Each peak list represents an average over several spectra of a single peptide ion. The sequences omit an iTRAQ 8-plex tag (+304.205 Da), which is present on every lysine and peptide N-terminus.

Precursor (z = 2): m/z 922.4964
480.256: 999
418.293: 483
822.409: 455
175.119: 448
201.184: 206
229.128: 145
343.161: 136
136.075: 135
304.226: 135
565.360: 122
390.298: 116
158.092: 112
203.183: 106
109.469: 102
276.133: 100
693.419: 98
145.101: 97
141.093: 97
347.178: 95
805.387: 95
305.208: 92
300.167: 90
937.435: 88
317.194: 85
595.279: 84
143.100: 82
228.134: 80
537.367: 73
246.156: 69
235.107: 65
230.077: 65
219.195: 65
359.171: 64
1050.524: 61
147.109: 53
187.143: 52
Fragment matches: y1 at 175.119; y2 at 246.156; y3 at 317.194; y4 at 480.256; y5 at 595.279; y7 at 822.409; y8 at 937.435; y9 at 1050.524; b1 at 418.293; b2 at 565.360; b3 at 693.419; y1-NH3 at 158.092; y2-NH3 at 229.128; y3-NH3 at 300.167; y7-NH3 at 805.387; a1 at 390.298; a2 at 537.367; internal NL at 228.134; internal DN at 230.077; internal YA at 235.107; internal FQ at 276.133; internal IDN at 343.161; imm. Y at 136.075; tag ion at 305.208
Candidate peptides:
  LFQTIDNLDYAAR | firm, 99%
Monoisotopic mass: 1842.9783 Da
Cleavages seen: 11 of 12
Taxon: Arabidopsis thaliana
Order taken from the database: N7-L8

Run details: Source species: Arabidopsis thaliana. Ions fragmented via HCD.